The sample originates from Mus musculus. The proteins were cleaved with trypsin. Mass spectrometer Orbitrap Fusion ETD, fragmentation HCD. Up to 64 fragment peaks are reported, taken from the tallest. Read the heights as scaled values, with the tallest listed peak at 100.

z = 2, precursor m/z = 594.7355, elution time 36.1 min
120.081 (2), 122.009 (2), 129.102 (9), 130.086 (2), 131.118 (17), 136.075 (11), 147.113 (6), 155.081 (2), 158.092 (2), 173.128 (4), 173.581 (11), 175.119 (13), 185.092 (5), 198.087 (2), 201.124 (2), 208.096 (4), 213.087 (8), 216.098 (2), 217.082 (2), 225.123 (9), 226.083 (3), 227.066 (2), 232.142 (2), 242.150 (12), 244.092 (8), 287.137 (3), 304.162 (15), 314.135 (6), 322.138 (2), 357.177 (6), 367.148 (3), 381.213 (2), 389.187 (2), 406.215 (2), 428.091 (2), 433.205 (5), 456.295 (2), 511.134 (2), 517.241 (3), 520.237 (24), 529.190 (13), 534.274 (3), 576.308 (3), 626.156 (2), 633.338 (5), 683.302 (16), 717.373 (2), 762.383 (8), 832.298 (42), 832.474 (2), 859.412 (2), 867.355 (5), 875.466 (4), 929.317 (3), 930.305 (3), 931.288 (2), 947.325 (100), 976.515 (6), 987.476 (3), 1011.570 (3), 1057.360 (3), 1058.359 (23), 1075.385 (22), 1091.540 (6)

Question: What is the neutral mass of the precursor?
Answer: 1187.456 Da, i.e. (m/z − 1.00728) × 2.

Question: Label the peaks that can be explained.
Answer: 136.075 (immonium Y), 158.092 (y1-17), 175.119 (y1), 216.098 (internal QD-28), 217.082 (internal SE), 225.123 (b2-17), 242.150 (b2), 244.092 (internal QD), 287.137 (y2-17), 304.162 (y2), 357.177 (b3), 433.205 (y3), 520.237 (y4), 529.190 (y8-18^2), 683.302 (y5), 832.298 (y6), 929.317 (y7-18), 930.305 (y7-17), 947.325 (y7), 1058.359 (y8-17), 1075.385 (y8)

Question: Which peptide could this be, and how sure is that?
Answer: IQDC(+45.99)YSEER
Confidence in the match: 0.99

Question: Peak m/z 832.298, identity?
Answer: For m/z 832.298, the assignment is y6: the last 6 residues (CYSEER), charge 1+.